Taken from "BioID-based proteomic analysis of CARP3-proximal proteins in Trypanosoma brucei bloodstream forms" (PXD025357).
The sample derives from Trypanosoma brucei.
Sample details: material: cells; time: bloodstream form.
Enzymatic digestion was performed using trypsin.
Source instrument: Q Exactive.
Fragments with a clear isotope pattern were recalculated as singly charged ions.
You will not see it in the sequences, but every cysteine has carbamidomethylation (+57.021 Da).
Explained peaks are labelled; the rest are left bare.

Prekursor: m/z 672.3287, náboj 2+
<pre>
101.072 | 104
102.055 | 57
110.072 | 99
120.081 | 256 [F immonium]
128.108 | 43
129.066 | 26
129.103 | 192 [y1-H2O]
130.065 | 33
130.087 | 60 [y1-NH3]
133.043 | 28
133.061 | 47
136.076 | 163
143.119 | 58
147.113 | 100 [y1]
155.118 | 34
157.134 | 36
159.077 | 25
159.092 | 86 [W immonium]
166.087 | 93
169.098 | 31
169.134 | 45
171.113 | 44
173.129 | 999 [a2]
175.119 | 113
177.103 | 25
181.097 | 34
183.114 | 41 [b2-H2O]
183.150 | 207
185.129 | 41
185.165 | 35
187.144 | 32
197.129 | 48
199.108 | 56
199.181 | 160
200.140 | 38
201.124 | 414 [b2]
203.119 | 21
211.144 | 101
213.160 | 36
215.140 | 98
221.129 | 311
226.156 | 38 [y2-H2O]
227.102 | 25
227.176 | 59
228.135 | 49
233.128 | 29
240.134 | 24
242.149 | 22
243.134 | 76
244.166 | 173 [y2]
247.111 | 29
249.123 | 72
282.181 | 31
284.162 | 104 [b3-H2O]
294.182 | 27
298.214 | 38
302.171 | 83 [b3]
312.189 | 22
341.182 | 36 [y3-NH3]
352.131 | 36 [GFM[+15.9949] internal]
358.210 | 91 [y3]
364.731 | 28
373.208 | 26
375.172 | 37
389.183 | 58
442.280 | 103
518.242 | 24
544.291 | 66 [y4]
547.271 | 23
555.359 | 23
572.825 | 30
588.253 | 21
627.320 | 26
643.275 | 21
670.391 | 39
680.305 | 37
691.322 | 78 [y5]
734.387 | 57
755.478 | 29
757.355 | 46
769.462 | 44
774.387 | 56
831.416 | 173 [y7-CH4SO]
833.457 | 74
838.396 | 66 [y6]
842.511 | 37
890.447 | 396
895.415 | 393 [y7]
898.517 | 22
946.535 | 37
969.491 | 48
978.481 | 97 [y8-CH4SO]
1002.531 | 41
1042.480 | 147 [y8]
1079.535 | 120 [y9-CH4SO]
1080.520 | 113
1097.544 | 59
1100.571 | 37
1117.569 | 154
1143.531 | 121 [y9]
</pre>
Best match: TVTFGFM[+15.9949]WNPK [99%]
Modified residues: oxidation on M7; Chemical formula: C64H90N14O16S; Calculated monoisotopic mass: 1342.6380 Da; Explained intensity: 46%; Bonds covered: 9 of 10; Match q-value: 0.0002; Stretches of unproven order: T1-V2